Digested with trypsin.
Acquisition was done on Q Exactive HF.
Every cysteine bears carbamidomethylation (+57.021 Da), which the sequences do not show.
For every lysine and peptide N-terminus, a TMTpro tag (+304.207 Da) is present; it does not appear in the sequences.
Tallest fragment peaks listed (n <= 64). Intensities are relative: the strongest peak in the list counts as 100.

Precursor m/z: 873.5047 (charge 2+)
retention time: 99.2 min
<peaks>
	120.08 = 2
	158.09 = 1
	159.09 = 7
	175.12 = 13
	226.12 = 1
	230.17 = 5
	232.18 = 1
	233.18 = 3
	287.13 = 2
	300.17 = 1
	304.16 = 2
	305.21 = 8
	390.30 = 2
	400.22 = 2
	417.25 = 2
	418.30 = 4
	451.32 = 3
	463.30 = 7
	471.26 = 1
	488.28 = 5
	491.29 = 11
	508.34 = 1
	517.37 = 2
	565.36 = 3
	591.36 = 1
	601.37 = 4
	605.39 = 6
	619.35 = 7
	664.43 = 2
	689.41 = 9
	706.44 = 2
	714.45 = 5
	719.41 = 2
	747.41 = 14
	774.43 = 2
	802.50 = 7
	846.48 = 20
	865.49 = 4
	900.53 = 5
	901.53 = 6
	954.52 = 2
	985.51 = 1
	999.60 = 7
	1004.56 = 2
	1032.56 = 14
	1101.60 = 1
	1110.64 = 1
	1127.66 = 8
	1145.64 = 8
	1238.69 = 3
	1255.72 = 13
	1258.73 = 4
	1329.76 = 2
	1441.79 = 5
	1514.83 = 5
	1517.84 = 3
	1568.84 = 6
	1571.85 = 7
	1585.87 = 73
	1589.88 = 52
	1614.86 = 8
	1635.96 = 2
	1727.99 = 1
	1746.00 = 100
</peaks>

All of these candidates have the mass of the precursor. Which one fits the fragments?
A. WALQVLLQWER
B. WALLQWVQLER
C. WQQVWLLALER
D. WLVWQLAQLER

Answer: C
The b and y ions that match come to 4 for A, 6 for B, 18 for C and 6 for D.

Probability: 0.99
What each peak is: [(158.09, "y1-NH3"), (159.09, "imm. W"), (175.12, "y1"), (287.13, "y2-NH3"), (304.16, "y2"), (305.21, "cleaved tag"), (400.22, "y3-NH3"), (417.25, "y3"), (463.30, "a1"), (471.26, "y4-NH3"), (488.28, "y4"), (491.29, "b1"), (591.36, "a2"), (601.37, "y5"), (619.35, "b2"), (714.45, "y6"), (719.41, "a3"), (747.41, "b3"), (846.48, "b4"), (900.53, "y7"), (901.53, "y7 iso1"), (999.60, "y8"), (1004.56, "a5"), (1032.56, "b5"), (1110.64, "y9-NH3"), (1127.66, "y9"), (1145.64, "b6"), (1238.69, "y10-NH3"), (1255.72, "y10"), (1258.73, "b7"), (1329.76, "b8"), (1746.00, "parent")]